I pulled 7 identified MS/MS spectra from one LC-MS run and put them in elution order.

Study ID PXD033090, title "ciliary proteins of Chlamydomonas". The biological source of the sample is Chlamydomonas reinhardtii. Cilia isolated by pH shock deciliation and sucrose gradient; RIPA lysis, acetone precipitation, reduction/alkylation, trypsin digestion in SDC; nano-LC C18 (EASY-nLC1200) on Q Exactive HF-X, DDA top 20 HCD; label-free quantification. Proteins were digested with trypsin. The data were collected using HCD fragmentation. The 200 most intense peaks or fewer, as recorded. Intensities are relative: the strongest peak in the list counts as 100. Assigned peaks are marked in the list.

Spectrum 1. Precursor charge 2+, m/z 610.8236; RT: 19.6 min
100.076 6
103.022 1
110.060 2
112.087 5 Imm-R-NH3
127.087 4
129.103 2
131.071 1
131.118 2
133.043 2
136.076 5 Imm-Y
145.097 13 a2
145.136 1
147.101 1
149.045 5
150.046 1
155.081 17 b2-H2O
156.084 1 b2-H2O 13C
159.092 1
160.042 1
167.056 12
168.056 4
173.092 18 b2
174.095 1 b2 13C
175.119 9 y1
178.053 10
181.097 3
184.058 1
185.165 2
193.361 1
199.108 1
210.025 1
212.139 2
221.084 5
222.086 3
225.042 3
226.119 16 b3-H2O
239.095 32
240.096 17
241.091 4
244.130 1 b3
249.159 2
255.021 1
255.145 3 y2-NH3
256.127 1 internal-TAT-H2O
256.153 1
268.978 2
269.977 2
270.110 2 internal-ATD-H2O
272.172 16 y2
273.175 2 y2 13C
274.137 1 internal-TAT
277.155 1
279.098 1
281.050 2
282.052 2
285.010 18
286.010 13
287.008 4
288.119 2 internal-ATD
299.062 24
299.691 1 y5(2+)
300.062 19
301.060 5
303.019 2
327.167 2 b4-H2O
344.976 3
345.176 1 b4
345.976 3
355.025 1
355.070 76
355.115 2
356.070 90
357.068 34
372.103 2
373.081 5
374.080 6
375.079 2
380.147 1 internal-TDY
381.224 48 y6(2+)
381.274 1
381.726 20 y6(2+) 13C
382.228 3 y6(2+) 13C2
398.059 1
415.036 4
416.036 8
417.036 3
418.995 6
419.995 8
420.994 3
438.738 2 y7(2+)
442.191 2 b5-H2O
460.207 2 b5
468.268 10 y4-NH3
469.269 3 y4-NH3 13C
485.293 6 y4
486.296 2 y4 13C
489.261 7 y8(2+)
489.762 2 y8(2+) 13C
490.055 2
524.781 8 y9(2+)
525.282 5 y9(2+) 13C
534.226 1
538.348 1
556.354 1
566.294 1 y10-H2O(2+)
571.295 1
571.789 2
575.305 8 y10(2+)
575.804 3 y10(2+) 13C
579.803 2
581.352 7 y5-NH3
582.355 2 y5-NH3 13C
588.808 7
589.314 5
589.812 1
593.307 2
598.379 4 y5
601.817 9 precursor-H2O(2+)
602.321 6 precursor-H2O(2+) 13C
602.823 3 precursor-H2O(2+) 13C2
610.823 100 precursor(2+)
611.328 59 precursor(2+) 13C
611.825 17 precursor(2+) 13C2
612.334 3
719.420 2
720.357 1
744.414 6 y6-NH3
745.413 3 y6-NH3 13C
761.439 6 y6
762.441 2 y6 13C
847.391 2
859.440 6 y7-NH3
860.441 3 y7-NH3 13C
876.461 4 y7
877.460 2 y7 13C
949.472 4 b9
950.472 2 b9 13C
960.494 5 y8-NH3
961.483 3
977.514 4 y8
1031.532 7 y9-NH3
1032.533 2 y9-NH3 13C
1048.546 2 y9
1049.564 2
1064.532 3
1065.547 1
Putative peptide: ATATDYLGRPR, 0.99
Order not shown by the fragments: G8-R9

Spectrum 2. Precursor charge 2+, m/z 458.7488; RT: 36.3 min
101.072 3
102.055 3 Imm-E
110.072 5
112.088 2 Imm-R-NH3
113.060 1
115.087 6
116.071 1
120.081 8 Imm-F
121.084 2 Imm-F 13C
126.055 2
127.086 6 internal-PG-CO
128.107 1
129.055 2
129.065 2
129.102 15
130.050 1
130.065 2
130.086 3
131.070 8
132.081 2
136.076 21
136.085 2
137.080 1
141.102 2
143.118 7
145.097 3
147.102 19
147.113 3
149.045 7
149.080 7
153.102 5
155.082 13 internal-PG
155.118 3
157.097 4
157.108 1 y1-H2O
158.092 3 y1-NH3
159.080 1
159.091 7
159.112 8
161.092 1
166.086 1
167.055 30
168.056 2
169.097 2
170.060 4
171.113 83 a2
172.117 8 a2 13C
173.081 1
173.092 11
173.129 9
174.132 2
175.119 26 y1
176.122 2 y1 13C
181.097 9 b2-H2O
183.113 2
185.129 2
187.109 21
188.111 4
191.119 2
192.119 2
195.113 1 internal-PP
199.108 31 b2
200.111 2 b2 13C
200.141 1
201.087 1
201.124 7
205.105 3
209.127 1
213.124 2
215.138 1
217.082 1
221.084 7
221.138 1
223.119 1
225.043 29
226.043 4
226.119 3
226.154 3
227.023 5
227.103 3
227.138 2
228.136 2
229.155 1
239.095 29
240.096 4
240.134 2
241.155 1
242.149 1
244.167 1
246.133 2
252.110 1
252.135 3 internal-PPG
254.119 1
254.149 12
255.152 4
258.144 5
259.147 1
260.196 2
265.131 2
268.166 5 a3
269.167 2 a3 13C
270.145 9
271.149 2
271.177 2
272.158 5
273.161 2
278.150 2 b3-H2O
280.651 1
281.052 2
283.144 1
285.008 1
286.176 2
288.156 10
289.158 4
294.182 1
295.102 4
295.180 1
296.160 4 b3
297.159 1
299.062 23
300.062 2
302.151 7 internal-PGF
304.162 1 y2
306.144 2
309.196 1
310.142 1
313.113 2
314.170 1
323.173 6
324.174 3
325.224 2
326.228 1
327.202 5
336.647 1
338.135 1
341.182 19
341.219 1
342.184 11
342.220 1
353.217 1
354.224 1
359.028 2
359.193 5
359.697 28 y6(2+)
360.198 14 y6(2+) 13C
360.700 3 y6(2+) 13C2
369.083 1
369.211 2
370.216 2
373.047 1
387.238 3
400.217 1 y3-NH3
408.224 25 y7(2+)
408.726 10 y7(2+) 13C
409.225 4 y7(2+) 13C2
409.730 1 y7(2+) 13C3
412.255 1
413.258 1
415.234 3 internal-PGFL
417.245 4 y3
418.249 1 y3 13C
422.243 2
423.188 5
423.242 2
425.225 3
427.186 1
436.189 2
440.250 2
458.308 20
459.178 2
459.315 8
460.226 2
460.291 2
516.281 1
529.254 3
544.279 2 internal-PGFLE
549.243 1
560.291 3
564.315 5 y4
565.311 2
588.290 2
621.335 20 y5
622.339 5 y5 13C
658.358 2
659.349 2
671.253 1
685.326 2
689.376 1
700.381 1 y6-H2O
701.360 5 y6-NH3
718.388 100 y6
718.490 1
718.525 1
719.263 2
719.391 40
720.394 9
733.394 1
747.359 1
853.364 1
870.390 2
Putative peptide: TPPGFLER, 0.99
Order not shown by the fragments: none

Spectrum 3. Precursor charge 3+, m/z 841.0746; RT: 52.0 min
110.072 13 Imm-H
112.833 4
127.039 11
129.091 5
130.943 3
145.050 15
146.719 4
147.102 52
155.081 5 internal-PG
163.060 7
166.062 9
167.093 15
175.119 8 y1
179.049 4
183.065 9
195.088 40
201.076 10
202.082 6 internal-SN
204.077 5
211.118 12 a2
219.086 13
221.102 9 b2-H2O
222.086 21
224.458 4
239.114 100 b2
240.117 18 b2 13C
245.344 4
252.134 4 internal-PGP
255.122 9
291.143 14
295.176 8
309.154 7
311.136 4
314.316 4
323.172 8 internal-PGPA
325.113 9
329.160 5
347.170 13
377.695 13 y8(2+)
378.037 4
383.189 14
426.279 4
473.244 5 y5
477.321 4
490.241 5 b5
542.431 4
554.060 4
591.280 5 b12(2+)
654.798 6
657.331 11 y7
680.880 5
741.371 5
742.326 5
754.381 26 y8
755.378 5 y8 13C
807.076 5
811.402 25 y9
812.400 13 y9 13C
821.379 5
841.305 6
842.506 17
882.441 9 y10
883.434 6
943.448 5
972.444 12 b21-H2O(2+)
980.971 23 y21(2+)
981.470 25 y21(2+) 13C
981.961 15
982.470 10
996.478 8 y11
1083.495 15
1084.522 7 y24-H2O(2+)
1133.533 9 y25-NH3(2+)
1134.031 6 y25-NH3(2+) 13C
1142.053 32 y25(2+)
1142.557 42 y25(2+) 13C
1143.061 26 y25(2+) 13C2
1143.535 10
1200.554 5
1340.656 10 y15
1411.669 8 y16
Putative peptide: THPGPAPPSHMASGLSNAGPPSGPGSR, 0.90
Order not shown by the fragments: T1-H2, P3-P5, P7-M11, S13-S16, P21-S22, G23-S26

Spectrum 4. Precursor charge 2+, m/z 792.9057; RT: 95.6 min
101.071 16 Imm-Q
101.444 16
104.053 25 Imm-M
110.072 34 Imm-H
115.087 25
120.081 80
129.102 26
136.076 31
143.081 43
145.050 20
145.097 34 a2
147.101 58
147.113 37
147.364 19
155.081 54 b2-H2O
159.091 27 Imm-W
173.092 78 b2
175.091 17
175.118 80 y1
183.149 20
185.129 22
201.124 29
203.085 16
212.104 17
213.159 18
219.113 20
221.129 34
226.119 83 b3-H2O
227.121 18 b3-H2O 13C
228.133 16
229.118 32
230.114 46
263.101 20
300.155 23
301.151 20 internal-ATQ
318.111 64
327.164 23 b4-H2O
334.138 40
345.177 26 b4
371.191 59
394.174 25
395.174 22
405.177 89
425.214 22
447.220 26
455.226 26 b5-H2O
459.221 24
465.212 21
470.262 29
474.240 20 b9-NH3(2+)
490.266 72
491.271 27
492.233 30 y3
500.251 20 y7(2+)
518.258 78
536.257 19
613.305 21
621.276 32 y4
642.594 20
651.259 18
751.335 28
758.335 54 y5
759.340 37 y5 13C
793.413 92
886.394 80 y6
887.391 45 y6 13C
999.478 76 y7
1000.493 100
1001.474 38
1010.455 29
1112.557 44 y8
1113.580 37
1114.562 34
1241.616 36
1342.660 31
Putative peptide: ATATQILQHEWMR, 0.99
Order not shown by the fragments: A1-T2, A3-T4, W11-M12

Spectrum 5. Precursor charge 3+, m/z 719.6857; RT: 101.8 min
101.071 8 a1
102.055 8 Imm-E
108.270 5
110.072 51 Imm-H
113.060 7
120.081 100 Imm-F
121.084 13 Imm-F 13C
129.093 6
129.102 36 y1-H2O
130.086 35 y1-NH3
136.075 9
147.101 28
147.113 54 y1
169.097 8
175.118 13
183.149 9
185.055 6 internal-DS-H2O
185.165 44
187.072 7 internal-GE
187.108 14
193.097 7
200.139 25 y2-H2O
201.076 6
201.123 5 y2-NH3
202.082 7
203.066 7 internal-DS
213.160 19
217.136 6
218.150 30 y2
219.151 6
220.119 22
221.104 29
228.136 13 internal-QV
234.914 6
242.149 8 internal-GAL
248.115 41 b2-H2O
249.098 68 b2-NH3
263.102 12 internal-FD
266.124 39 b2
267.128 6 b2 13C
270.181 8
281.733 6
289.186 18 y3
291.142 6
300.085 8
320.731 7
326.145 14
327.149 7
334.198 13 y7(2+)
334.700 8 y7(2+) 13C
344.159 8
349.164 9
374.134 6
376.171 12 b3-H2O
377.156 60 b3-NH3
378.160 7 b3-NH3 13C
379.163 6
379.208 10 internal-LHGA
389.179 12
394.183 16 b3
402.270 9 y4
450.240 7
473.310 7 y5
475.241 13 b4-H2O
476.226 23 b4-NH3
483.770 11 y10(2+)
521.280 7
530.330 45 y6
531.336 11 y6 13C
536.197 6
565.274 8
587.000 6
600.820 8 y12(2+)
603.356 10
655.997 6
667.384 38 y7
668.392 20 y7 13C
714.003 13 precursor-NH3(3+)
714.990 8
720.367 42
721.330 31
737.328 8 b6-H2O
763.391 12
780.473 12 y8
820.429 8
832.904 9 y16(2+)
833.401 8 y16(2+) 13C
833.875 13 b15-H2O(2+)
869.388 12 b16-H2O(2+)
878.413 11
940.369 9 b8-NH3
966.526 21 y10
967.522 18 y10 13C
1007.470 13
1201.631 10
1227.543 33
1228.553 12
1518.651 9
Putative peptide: QHQVFDSDSFGELHGALAAK, 0.99
Order not shown by the fragments: Q1-H2, F5-D8, S9-F10, G11-E12

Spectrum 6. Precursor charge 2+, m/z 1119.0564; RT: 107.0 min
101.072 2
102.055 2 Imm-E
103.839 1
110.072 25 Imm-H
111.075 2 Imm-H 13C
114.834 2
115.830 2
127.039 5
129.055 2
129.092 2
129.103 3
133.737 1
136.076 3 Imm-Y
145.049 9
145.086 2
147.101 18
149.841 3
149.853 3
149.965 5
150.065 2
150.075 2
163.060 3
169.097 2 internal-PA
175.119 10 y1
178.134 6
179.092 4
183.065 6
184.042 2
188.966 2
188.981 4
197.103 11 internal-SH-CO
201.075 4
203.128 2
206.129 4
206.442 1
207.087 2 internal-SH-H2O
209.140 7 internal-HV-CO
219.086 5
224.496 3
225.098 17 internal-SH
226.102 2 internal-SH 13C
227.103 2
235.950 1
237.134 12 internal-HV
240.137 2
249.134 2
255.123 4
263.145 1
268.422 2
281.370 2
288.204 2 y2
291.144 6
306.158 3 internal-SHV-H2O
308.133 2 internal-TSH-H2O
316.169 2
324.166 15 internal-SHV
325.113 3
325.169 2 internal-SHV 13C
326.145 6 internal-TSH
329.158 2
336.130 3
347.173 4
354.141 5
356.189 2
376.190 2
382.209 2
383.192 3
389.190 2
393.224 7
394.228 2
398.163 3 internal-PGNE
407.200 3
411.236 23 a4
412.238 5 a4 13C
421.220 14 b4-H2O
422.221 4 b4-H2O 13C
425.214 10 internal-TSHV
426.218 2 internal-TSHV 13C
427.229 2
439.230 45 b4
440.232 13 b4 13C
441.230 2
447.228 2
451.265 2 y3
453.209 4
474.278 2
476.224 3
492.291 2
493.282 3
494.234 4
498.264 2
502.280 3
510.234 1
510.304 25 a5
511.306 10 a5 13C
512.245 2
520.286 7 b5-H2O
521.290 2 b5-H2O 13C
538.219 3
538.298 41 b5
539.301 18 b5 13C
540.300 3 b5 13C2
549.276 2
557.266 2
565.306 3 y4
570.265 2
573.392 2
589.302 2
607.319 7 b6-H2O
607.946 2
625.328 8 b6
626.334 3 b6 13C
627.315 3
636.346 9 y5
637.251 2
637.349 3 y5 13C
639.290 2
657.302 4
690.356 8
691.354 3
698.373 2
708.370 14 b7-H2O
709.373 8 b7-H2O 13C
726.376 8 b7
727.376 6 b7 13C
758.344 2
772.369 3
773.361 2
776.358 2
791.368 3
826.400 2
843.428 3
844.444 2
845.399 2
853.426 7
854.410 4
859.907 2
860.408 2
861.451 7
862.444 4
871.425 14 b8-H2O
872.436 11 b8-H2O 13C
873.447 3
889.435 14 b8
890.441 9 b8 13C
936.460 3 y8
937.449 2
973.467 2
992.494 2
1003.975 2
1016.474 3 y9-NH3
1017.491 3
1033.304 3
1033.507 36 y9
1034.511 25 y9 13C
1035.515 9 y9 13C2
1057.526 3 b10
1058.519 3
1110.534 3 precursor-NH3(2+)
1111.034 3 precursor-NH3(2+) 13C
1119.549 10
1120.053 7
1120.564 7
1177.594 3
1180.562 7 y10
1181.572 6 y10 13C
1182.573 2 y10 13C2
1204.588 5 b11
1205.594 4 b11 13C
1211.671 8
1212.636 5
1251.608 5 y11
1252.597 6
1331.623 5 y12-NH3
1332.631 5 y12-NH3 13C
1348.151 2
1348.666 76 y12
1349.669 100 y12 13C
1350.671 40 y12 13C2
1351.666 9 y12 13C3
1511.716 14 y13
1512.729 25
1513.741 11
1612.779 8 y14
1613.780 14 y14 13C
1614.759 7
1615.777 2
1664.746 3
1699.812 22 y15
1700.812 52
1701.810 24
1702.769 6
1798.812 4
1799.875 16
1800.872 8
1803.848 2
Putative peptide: LTSHVSTYPAFPGNEANYLR, 0.99
Order not shown by the fragments: L1-H4, G13-E15

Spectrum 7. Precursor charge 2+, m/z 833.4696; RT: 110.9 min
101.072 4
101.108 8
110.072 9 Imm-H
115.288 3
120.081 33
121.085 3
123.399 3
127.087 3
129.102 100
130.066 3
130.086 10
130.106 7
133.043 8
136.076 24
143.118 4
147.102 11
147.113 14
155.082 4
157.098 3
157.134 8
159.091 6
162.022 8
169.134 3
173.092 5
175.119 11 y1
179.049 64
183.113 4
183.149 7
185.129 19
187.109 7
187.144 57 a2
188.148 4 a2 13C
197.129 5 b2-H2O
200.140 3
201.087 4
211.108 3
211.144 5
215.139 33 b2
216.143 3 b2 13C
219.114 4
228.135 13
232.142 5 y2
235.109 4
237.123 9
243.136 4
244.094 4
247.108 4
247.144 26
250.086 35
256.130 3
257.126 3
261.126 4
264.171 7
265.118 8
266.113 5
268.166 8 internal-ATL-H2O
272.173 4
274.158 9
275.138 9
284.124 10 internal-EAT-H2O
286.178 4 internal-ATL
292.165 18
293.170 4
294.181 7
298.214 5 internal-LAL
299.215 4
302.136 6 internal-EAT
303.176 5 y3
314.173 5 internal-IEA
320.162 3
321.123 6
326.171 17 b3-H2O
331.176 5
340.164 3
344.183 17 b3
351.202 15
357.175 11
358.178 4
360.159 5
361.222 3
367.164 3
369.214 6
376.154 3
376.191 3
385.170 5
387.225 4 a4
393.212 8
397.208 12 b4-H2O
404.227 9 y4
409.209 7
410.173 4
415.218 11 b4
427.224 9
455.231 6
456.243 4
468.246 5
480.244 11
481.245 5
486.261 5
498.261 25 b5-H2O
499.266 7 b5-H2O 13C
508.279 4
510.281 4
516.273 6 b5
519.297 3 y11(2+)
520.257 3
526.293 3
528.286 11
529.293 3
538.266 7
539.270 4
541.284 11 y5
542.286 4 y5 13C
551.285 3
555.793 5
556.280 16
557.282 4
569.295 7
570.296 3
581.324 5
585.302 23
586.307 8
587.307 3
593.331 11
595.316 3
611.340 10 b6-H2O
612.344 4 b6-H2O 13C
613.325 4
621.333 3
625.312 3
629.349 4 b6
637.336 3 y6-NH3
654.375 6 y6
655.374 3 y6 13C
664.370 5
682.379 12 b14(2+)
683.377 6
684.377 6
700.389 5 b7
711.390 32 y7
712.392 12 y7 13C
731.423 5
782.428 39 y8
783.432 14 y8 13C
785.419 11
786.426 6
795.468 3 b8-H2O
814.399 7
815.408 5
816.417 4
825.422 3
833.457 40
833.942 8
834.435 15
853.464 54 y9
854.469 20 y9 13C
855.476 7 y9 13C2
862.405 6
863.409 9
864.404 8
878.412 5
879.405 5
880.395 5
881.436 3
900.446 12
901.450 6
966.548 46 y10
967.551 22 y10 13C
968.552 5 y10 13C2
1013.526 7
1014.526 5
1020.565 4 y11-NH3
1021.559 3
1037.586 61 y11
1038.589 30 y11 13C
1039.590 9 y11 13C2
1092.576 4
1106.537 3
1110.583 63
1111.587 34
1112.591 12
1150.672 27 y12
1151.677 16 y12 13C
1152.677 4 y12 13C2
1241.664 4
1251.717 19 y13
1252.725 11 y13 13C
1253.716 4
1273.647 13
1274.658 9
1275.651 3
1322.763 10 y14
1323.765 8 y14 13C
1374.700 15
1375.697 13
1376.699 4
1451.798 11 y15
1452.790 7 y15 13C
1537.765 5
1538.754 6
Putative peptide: TIEATLALAAGLHTAGR, 0.99
Order not shown by the fragments: T1-I2
Likely co-fragmented peptide: KYTYPIDTVSFGFK (2+, m/z 833.43): 147.11 -> y1 | 292.17 -> b2 | 294.18 -> y2 | 351.20 -> y3 | 393.21 -> b3 | 556.28 -> b4 | 585.30 -> y5 | 684.38 -> y6 | 785.42 -> y7 | 881.44 -> b7 | 900.45 -> y8 | 1013.53 -> y9 | 1110.58 -> y10 | 1273.65 -> y11 | 1374.70 -> y12 | 1537.77 -> y13